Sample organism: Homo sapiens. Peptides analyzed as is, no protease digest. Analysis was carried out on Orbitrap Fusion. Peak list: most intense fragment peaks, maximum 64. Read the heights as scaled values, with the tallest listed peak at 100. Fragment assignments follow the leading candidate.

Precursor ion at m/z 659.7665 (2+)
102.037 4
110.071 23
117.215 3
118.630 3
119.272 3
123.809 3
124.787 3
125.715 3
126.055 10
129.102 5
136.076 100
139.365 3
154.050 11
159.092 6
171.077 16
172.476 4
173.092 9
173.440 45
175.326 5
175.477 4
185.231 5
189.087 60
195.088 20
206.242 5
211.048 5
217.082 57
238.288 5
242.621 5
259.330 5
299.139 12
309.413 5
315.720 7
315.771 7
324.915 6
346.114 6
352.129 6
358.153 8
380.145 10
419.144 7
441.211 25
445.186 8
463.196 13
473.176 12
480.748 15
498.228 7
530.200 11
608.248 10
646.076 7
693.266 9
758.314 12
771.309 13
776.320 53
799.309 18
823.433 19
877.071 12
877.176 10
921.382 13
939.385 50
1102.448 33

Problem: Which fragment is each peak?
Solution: y4 at 441.211 | y5 at 498.228 | y7 at 776.320 | y8 at 939.385 | y9 at 1102.448 | b2 at 217.082 | b3 at 380.145 | y7-H2O at 758.314 | y8-H2O at 921.382 | a2 at 189.087 | int. GH at 195.088 | int. YGH at 358.153 | int. DYGH at 473.176 | immonium H at 110.071 | immonium Y at 136.076

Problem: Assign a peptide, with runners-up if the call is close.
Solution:
1. SEYYDYGHGEV - high, 99%

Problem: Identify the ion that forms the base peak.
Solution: m/z 136.076, ion immonium Y, the immonium ion of tyrosine.

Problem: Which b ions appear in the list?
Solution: b2 and b3.